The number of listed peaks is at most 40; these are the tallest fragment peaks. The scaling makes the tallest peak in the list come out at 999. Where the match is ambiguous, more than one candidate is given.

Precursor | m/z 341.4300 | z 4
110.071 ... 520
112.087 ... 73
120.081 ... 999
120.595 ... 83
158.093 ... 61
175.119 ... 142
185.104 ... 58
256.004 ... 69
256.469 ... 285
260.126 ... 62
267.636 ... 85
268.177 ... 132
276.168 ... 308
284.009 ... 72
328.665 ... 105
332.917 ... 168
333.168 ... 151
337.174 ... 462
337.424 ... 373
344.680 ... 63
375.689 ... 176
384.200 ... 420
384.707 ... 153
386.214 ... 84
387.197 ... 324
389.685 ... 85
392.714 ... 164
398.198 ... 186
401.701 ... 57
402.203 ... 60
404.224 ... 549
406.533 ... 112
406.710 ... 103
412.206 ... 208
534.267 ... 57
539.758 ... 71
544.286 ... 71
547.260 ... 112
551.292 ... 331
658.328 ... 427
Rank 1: KRFENHFQTR, probability 99%
Molecular formula: C60H91N21O16
Mass error: -3.2 ppm
Explained intensity: 72%
Protein: DnaJ homolog subfamily B member 9 (DNAJB9, Q9UBS3)
Location: 135-144
Protein's organism: Homo sapiens
Measured neutral mass: 1361.691 Da
Fragment assignments:
175.119: y1
276.168: y2
404.224: y3
551.292: y4
344.680: y5^2
401.701: y6^2
539.758: y8^2
412.206: y9^3
406.710: b6^2
158.093: y1-NH3
386.214: y3-H2O
387.197: y3-NH3
534.267: y4-NH3
267.636: y4-NH3^2
268.177: b2-NH3
544.286: b4-NH3
658.328: b5-NH3
398.198: b6-NH3^2
337.174: precursor-NH3^4
547.260: RFEN internal
110.071: immonium H
112.087: immonium R-NH3
120.081: immonium F
337.424: precursor-NH3^4+i

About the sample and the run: Species of origin: Homo sapiens. Digestion was done with trypsin. Peptide fragmentation: HCD.